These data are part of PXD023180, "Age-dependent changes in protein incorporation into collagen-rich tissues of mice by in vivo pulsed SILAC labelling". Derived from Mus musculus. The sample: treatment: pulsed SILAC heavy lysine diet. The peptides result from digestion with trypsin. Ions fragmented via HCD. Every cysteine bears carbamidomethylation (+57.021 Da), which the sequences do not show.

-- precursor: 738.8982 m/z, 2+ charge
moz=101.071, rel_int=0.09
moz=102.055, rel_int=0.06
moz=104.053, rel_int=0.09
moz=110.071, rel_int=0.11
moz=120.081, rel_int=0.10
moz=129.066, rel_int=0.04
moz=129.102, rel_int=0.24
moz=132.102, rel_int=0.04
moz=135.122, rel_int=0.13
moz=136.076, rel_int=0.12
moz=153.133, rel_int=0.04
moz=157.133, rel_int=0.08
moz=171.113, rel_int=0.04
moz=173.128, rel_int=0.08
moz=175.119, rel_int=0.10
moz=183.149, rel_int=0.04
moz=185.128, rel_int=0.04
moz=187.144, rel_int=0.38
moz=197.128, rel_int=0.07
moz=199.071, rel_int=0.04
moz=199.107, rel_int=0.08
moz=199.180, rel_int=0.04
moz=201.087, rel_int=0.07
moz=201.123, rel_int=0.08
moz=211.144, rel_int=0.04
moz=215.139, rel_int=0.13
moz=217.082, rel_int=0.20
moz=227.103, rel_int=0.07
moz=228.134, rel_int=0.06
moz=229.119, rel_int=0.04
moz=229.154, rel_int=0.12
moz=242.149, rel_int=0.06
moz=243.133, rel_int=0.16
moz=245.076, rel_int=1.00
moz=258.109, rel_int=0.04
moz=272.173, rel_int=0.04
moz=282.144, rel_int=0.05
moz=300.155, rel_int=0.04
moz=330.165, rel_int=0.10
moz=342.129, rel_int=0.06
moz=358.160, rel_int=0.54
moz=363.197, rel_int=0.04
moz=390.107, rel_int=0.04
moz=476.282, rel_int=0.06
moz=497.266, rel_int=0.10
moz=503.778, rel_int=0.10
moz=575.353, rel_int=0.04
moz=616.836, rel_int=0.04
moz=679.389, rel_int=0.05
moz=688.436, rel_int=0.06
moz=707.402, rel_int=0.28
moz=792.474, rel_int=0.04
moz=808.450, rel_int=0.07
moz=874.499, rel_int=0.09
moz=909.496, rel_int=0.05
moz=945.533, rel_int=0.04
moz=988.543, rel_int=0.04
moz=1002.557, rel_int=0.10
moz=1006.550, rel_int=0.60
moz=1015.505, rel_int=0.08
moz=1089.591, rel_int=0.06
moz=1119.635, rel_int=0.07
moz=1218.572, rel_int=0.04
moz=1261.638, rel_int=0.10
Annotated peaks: 101.071 = immonium Q, 102.055 = immonium E, 135.122 = y1-H2O, 153.133 = y1, 171.113 = int PT-CO, 173.128 = int IS-CO, 183.149 = int LP-CO, 199.107 = int PT, 201.123 = int IS, 211.144 = int LP, 215.139 = int EI-CO, 217.082 = a2, 243.133 = int EI, 245.076 = b2, 258.109 = int EQ, 282.144 = int PTT-H2O, 300.155 = int PTT, 330.165 = a3, 358.160 = b3, 497.266 = y4, 503.778 = y9++, 707.402 = y6, 808.450 = y7, 909.496 = y8, 988.543 = y9-H2O, 1006.550 = y9, 1119.635 = y10
Call: DEILPTTPISEQK(+6)
ID confidence: 0.99
Mods: a heavy SILAC label on K13 | Chemical formula: C58[13C]6H107N15O24 | Mass error: +0.3 ppm | Matched intensity: 60% | Bond coverage: 8 of 12 | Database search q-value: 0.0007 | Organism: Mus musculus | Precursor neutral mass: 1475.782 Da | Stretches of unproven order: D1-E2, P8-I9, S10-Q12